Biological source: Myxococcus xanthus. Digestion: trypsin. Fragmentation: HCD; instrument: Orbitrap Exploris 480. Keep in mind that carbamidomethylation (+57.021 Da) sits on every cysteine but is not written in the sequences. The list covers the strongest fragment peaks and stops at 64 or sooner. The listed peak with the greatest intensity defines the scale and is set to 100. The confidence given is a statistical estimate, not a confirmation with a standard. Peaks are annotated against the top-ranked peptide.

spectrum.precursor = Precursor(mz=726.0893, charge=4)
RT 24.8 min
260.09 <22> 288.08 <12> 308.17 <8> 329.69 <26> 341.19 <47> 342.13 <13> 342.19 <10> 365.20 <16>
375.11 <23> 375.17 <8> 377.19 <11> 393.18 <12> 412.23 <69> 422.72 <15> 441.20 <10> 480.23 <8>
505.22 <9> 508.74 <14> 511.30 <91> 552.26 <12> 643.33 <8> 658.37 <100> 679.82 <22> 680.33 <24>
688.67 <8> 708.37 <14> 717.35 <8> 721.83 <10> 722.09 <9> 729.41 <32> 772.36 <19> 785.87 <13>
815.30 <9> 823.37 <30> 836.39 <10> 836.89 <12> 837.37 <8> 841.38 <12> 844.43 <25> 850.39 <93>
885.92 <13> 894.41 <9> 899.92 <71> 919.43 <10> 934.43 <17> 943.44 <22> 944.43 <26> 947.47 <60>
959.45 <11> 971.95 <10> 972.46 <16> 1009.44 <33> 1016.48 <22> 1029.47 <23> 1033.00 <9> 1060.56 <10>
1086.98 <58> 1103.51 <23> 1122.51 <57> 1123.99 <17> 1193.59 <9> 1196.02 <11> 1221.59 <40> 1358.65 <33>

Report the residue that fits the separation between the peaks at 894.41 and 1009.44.
They sit 115.03 apart, and that matches aspartate (D) (residue mass 115.03).

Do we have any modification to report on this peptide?
Negative.

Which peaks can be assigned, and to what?
341.19 y3 +HGK, 412.23 y4 +A, 511.30 y5 +V, 658.37 y6 +F, 329.69 y6++, 729.41 y7 +A, 365.20 y7++, 844.43 y8 +D, 422.72 y8++, 959.45 y9 +D, 480.23 y9++, 1016.48 y10 +G, 508.74 y10++, 1103.51 y11 +S, 552.26 y11++, 772.36 y15++, 823.37 b7, 894.41 b8 +A, 1009.44 b9 +D, 505.22 b9++, 1221.59 b11 +LV, 1358.65 b12 +H, 679.82 b12++, 785.87 b14++ +PD, 850.39 b15++ +E, 899.92 b16++ +V, 943.44 b17++ +S, 971.95 b18++ +G, 1029.47 b19++ +D, 1086.98 b20++ +D, 1196.02 b22++ +AF, 841.38 b15-H2O++, 934.43 b17-H2O++, 1193.59 a11, 721.83 precursor-NH3++++, 260.09 SGD internal, 288.08 GDD internal, 308.17 VAH internal, 342.13 PDE internal, 375.11 SGDD internal, 441.20 PDEV internal, 680.33 b12++ iso1, 722.09 precursor-NH3++++ iso1

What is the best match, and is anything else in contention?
{"FREFGADADLVHPDEVSGDDAFVAHGK": "99%"}

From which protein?
Uncharacterized protein (BHS09_14175, A0AAE6FZA2), residues 213 to 239; number of other genes with the same peptide: 1.

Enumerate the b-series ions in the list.
b7, b8, b9, b11, b12, b14, b15, b16, b17, b18, b19, b20 and b22.

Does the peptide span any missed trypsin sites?
The peptide has 1, after R2.

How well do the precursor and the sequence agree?
The calculated m/z equals 726.0914; accordingly, the error equals -2.9 ppm.